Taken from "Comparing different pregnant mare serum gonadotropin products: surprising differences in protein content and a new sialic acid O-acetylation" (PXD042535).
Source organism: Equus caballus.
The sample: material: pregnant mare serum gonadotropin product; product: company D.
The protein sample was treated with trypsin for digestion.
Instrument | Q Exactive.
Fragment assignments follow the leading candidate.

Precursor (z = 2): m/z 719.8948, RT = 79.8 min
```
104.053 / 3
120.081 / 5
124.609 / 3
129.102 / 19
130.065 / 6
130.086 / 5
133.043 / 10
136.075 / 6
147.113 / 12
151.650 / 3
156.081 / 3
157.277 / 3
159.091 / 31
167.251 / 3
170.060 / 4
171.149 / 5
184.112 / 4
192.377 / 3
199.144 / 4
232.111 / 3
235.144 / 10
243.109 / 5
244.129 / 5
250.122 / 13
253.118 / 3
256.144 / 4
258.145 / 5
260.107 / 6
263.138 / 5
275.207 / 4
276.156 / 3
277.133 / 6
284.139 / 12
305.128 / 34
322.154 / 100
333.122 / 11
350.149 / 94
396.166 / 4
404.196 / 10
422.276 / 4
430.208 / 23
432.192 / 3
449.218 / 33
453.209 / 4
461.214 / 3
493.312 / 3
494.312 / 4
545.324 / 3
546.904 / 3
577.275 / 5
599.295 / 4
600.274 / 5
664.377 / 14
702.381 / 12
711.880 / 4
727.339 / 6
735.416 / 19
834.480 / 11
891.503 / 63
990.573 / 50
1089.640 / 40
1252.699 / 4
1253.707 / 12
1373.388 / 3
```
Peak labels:
120.081	F immonium
129.102	y1-18
130.086	y1-17
136.075	Y immonium
147.113	y1
159.091	W immonium
171.149	VV-28 internal
199.144	VV internal
235.144	YV-28 internal
243.109	AGN internal
263.138	YV internal
275.207	y2
322.154	a2
350.149	b2
422.276	y3
449.218	b3
493.312	y4
545.324	y11^2
664.377	y6
735.416	y7
834.480	y8
891.503	y9
990.573	y10
1089.640	y11
1252.699	y12
Candidate sequences:
1. WYVVGVAGNAFKK (confidence 99%)
Elemental formula: C70H103N17O16
Theoretical neutral mass: 1437.7769 Da
Mass error: -1.3 ppm
Matched intensity: 68%
Source protein: Lipocalin 2 (LCN2, A0A9L0SLH9)
Location: 159-171
Measured neutral mass: 1437.775 Da
Order not shown by the fragments: G8-N9